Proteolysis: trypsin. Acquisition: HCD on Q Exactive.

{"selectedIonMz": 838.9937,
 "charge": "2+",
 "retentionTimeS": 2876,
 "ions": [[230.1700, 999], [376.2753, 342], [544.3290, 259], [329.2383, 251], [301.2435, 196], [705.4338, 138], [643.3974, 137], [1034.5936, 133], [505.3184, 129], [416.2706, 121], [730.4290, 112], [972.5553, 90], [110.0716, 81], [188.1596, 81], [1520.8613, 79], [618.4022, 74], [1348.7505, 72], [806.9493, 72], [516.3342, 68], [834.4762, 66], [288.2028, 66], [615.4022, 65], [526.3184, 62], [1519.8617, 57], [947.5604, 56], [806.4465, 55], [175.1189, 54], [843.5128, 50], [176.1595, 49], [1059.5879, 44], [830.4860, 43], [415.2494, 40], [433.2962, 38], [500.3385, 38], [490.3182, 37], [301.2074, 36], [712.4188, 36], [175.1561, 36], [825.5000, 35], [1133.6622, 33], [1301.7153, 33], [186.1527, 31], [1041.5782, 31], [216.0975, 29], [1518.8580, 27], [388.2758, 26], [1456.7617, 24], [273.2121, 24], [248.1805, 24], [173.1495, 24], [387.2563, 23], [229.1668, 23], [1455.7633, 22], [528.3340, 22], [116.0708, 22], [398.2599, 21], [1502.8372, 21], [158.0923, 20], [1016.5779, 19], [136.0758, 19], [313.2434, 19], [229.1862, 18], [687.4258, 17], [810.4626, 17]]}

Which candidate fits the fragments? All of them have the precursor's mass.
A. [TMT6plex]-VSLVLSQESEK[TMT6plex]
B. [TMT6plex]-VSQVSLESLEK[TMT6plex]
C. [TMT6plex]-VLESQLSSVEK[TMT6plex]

B = [TMT6plex]-VSQVSLESLEK[TMT6plex]. Match counts for b and y ions: 6 for A, 18 for B and 5 for C.

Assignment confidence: almost certain
Fragment ions: 216.0975 = int. SQ, 230.1700 = cleaved tag, 301.2435 = a_1+, 329.2383 = b_1+, 376.2753 = y_1+, 388.2758 = a_2+, 398.2599 = b_2-H2O+, 416.2706 = b_2+, 505.3184 = y_2+, 516.3342 = a_3+, 526.3184 = b_3-H2O+, 544.3290 = b_3+, 615.4022 = a_4+, 618.4022 = y_3+, 643.3974 = b_4+, 687.4258 = y_4-H2O+, 705.4338 = y_4+, 712.4188 = b_5-H2O+, 730.4290 = b_5+, 825.5000 = b_6-H2O+, 830.4860 = p-NH3++, 834.4762 = y_5+, 843.5128 = b_6+, 947.5604 = y_6+, 972.5553 = b_7+, 1016.5779 = y_7-H2O+, 1034.5936 = y_7+, 1041.5782 = b_8-H2O+, 1059.5879 = b_8+, 1133.6622 = y_8+, 1301.7153 = b_10+, 1348.7505 = y_10+